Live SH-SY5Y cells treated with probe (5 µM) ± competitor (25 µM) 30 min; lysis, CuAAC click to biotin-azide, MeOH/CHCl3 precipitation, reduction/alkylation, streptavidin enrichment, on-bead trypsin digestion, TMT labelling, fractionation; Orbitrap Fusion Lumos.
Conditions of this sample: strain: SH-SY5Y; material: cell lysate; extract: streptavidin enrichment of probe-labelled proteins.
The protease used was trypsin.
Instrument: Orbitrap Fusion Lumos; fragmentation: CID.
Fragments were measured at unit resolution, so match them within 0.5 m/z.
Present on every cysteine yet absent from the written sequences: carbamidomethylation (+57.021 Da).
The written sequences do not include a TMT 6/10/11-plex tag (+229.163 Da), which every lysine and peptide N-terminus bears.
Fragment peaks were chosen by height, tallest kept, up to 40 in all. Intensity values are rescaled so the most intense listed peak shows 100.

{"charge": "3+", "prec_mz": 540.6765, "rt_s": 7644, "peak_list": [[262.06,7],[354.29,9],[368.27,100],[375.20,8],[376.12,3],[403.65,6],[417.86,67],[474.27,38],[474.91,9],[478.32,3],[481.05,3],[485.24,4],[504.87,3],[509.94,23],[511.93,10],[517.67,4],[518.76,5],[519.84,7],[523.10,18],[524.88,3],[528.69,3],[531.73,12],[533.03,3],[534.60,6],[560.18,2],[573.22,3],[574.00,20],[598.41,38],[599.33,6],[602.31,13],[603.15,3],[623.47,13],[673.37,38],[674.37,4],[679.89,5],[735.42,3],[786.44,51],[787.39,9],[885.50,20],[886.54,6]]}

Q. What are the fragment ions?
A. {"262.06": "y2", "368.27": "b5^2", "375.20": "y3", "376.12": "y3+i", "417.86": "b6^2", "474.27": "y4", "485.24": "b3", "509.94": "b8^2", "511.93": "y9^2", "574.00": "b9^2", "598.41": "b4", "599.33": "b4+i", "602.31": "y5", "603.15": "y5+i", "623.47": "b10^2", "673.37": "y6", "674.37": "y6+i", "679.89": "b11^2", "735.42": "b5", "786.44": "y7", "787.39": "y7+i", "885.50": "y8", "886.54": "y8+i"}

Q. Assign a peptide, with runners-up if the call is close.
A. ALALHVLAQVISR (99%)

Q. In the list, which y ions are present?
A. y2, y3, y4, y5, y6, y7, y8 and y9.

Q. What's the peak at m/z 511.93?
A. That peak, m/z 511.93, is y9^2: the last 9 residues (HVLAQVISR), charge 2+.

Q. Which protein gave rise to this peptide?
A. RNA polymerase II-associated protein 1 (RPAP1, Q9BWH6), residues 408 to 420.